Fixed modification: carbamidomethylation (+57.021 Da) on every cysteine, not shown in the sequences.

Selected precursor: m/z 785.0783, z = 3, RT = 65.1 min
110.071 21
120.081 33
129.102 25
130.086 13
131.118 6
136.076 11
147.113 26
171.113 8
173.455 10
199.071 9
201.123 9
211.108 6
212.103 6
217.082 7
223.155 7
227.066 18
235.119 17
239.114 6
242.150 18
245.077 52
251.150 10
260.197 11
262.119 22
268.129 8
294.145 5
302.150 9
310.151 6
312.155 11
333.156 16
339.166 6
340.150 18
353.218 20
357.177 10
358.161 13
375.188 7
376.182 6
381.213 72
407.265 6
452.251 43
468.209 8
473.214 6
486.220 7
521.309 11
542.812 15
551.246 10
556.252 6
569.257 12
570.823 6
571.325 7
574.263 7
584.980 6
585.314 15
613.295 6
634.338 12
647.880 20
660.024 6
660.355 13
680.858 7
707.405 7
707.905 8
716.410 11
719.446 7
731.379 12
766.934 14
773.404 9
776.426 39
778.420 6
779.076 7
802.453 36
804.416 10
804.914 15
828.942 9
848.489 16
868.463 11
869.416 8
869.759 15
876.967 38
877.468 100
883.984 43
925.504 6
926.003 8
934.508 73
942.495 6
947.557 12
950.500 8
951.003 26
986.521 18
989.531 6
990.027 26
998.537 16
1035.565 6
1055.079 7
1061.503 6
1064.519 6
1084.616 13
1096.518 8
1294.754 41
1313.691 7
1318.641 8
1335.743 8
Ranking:
  EDLQTYATHPIHVEVVNFIK: high, 99%
Theoretical neutral mass: 2352.2114 Da | Error: +0.7 ppm | Share of listed intensity explained: 52% | Bonds covered: 16 of 19 | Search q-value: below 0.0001 | Organism: Sulfurospirillum multivorans | Observed mass: 2352.213 Da | Residues the ladder does not order: E1-D2, P10-I11
Annotation: 110.071 is imm(H), 120.081 is imm(F), 129.102 is y1-H2O, 130.086 is y1-NH3, 136.076 is imm(Y), 147.113 is y1, 217.082 is a2, 223.155 is internal-IH-CO, 227.066 is b2-H2O, 235.119 is internal-HP, 239.114 is internal-TH, 242.150 is internal-LQ, 245.077 is b2, 251.150 is internal-IH, 260.197 is y2, 262.119 is internal-NF, 310.151 is internal-ATH, 340.150 is b3-H2O, 357.177 is internal-DLQ, 358.161 is b3, 407.265 is y3, 468.209 is b4-H2O, 473.214 is internal-YATH, 486.220 is b4, 521.309 is y4, 542.812 is y9²⁺, 569.257 is b5-H2O, 647.880 is y11²⁺, 707.405 is y12-H2O²⁺, 707.905 is y12-H2O²⁺ 13C, 716.410 is y12²⁺, 719.446 is y6, 766.934 is y13²⁺, 779.076 is prec-H2O³⁺, 802.453 is y14²⁺, 848.489 is y7, 883.984 is y15²⁺, 925.504 is y16-H2O²⁺, 926.003 is y16-NH3²⁺, 934.508 is y16²⁺, 947.557 is y8, 989.531 is y17-H2O²⁺, 990.027 is y17-NH3²⁺, 998.537 is y17²⁺, 1055.079 is y18²⁺, 1084.616 is y9, 1294.754 is y11

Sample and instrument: Organisms in this study: Sulfurospirillum multivorans and Sulfurospirillum cavolei NBRC 109482. The proteins underwent trypsin digestion. The instrument in this experiment was Orbitrap Fusion; ions were fragmented by HCD.